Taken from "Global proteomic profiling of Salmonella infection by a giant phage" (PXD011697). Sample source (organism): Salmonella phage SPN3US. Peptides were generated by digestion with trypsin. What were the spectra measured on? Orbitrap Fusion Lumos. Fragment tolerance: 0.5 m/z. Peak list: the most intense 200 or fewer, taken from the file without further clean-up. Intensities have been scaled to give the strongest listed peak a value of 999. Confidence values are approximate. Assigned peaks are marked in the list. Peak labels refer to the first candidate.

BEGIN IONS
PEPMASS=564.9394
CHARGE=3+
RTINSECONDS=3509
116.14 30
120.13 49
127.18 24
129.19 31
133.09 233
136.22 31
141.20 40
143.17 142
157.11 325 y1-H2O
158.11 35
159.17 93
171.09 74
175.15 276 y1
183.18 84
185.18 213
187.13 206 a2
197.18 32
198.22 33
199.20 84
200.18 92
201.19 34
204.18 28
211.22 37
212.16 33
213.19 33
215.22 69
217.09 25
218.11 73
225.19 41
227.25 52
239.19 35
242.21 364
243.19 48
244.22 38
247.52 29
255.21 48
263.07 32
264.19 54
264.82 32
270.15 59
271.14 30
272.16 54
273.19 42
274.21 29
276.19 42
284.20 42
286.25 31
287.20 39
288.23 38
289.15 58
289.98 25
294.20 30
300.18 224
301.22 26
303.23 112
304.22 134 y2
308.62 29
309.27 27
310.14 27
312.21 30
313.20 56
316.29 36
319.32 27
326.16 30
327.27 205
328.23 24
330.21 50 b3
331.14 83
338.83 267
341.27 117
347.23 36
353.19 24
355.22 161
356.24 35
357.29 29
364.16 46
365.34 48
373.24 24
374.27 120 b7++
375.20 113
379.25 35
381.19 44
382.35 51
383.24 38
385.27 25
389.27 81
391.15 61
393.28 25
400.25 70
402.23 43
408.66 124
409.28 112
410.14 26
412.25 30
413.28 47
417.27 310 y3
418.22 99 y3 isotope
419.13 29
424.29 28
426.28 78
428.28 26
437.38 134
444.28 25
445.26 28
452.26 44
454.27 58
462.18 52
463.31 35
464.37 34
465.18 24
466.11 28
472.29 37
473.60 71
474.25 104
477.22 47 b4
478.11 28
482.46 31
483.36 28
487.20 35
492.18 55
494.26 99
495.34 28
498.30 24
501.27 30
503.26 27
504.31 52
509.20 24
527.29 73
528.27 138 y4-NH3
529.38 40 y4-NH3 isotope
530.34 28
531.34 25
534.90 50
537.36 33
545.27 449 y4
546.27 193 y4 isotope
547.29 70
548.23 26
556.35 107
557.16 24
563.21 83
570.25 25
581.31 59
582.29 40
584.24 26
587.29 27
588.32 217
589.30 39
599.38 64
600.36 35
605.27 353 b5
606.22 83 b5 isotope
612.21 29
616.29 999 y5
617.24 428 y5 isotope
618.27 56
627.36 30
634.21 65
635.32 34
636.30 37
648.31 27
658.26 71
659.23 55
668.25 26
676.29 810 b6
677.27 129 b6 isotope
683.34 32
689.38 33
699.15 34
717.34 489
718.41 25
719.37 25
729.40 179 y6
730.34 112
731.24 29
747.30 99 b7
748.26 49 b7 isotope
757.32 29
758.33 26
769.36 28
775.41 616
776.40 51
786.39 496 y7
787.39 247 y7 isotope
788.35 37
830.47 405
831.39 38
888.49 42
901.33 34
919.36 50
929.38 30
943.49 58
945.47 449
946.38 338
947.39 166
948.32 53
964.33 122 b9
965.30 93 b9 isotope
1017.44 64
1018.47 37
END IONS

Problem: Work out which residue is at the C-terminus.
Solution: Arginine, R.

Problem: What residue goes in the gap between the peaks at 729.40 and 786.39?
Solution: The observed gap, 56.99, agrees with the residue mass of glycine (G), 57.02.

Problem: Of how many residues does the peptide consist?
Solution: Length: 15 residues.

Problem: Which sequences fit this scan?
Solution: ITDM(ox)QAAC(cam)GLAQLER
Certainty: 99%

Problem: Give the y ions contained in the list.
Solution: y1, y2, y3, y4, y5, y6 and y7.